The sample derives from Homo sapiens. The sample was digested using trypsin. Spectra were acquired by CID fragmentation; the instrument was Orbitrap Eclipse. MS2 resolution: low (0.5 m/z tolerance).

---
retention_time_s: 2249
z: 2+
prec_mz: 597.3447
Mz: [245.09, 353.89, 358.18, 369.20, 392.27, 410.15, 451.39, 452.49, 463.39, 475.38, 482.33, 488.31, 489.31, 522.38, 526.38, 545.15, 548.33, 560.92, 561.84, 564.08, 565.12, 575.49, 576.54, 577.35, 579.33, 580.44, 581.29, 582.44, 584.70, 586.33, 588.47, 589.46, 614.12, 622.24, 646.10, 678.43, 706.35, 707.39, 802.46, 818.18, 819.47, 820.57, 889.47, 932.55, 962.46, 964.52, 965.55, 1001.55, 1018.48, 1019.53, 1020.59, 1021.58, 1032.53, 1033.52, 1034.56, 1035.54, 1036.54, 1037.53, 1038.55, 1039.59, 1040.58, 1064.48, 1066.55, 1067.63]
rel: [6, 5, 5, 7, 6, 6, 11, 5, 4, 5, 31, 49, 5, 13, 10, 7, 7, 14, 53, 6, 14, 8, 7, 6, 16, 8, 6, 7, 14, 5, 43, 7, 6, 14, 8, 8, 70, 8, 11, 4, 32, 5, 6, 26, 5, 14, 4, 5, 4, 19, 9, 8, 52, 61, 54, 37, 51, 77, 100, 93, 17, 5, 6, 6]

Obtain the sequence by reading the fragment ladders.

A precursor at m/z 597.3447 with charge 2+ means a neutral mass of 1192.675 Da.

b series, read from the N-terminus, starting from a proton (1.007):
b1 392.27: +391.26 = S with the terminal +304.21
b2 463.39: +71.12 = A
b3 577.35: +113.96 = N
b4 706.35: +129.00 = E
b5 819.47: +113.12 = L/I
b6 932.55: +113.08 = L/I
b7 1019.53: +86.98 = S
The gap from the last b ion to the whole peptide (MH+, less water) is 156.14, which corresponds to R

Answer: the peptide is [+304.2071]-SANELLSR, with calculated mass 1192.674 Da. These steps cannot tell L from I.

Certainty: confident
Peak assignments:
ion	m/z
y2-NH3	245.09
y3-NH3	358.18
b1	392.27
b2	463.39
y4	488.31
y4 isotope	489.31
b3	577.35
precursor-H2O^2+	588.47
b4	706.35
b4 isotope	707.39
y7	802.46
b5	819.47
b5 isotope	820.57
b6	932.55
b7-H2O	1001.55
b7	1019.53
b7 isotope	1020.59